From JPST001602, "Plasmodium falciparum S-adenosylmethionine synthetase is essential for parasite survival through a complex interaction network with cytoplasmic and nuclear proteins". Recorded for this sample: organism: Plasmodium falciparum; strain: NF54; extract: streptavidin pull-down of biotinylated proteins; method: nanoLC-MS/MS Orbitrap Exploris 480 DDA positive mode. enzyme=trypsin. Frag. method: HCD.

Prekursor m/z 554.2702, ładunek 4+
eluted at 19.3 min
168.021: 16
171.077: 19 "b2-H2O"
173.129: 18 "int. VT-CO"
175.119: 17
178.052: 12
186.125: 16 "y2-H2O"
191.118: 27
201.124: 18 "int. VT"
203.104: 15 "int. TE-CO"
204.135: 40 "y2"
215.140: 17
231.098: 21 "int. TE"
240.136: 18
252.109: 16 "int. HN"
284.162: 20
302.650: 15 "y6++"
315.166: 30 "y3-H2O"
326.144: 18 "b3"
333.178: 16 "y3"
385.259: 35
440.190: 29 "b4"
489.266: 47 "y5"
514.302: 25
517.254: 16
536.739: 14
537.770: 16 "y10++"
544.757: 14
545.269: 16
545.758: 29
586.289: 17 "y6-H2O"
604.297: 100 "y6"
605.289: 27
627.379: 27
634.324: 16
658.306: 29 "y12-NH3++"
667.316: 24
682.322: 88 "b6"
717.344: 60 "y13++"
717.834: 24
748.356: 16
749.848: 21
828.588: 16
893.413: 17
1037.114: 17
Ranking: {"STHNLEVTEEKNDLN(deam)GVEGK": 0.90}
Mods: deamidation on N15
Chemical formula: C91H148N26O38
Precursor mass error: +3.1 ppm
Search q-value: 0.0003
Measured neutral mass: 2213.052 Da
Residues the ladder does not order: S1-H3, L5-E6, T8-E10, K11-L14, G16-V17, G19-K20